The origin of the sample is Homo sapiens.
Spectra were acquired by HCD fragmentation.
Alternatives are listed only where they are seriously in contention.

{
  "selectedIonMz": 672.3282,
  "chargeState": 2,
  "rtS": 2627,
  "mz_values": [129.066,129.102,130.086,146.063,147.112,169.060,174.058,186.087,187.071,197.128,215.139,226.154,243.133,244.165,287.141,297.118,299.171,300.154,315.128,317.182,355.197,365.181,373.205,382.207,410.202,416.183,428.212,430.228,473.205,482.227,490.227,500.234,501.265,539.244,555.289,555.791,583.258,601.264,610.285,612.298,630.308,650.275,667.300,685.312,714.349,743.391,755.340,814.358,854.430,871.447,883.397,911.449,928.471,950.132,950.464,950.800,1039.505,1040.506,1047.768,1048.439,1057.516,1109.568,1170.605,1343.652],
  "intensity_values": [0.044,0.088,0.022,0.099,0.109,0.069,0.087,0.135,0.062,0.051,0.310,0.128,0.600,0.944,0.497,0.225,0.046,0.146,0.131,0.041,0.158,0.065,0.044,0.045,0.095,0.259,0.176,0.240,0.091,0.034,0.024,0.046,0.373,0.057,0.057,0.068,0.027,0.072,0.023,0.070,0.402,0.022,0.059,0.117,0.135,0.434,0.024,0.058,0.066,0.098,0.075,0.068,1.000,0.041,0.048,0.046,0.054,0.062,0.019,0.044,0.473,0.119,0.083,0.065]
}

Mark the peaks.
y9 (928.471), y2 (244.165), internal-LE (243.133), b2 (287.141), y10 (1057.516), y7 (743.391), y6 (630.308), y5 (501.265), internal-LE-CO (215.139), b3 (416.183), y4 (430.228), internal-EGQ-H2O (297.118), internal-LEGQ (428.212), y3-H2O (355.197), internal-LEG (300.154), internal-GQ (186.087), b6 (714.349), internal-EGQ (315.128), y2-H2O (226.154), y1 (147.112), a1 (146.063), y8 (871.447), b4 (473.205), y1-H2O (129.102), b1 (174.058), y11 (1170.605), b5 (601.264), y6-H2O (612.298), internal-EG-H2O (169.060), y9-NH3 (911.449), y8-NH3 (854.430), prec (1343.652), y10-H2O M+1 (1040.506), internal-EG (187.071), y10-H2O (1039.505), internal-GQL (299.171), internal-AG (129.066), y3 (373.205), b5-H2O (583.258), y1-NH3 (130.086)

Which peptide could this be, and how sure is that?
{"[+42.0106]-MLEGQLEAGEPK": "near certain"}